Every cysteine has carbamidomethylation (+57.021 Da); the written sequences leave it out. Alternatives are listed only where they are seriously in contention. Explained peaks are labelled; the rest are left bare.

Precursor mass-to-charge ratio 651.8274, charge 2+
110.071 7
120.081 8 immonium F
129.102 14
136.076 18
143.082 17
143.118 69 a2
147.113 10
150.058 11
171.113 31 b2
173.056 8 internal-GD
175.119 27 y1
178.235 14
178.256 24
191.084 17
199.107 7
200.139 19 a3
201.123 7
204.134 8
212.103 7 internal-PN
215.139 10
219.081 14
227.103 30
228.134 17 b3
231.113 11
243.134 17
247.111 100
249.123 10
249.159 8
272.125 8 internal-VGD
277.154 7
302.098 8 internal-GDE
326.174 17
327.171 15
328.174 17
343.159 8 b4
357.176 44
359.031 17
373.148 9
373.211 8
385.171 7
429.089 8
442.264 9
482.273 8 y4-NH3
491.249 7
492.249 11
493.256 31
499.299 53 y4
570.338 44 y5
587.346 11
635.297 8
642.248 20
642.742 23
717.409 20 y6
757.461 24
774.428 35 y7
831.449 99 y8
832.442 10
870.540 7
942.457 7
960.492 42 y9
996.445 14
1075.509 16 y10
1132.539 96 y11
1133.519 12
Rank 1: AVGDEGGFAPNLR [firm, 99%]
Precursor mass error: +2.9 ppm | Bond coverage: 9 of 12 | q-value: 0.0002 | Precursor neutral mass: 1301.640 Da | Cleavage: one end was not made by the enzyme | Residues the ladder does not order: A1-V2, P10-L12

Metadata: Sample: Moorella thermoacetica ATCC 39073. The sample: strain: ATCC 39073. Enzyme used for proteolysis: trypsin. Acquisition details: instrument Orbitrap Fusion Lumos, fragmentation HCD.